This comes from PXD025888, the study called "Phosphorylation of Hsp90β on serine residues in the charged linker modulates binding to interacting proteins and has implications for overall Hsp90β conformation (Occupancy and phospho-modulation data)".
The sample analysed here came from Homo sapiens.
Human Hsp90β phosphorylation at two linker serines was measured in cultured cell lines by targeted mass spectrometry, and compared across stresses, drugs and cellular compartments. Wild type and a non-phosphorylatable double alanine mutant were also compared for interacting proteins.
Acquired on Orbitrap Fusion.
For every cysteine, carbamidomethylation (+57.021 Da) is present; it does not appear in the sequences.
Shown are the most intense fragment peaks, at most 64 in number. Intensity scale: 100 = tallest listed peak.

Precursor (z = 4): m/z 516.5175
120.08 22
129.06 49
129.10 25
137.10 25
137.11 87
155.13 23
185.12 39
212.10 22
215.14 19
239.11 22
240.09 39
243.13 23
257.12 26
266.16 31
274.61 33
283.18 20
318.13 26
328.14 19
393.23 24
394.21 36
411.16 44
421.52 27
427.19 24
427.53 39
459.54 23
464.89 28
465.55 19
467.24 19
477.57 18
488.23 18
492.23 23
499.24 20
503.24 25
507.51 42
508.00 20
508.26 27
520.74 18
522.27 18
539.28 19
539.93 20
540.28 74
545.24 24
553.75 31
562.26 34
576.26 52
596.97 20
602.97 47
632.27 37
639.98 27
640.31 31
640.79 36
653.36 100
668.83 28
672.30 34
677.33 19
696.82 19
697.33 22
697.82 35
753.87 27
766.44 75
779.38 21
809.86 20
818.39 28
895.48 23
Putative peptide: no reliable match
Measured neutral mass: 2062.041 Da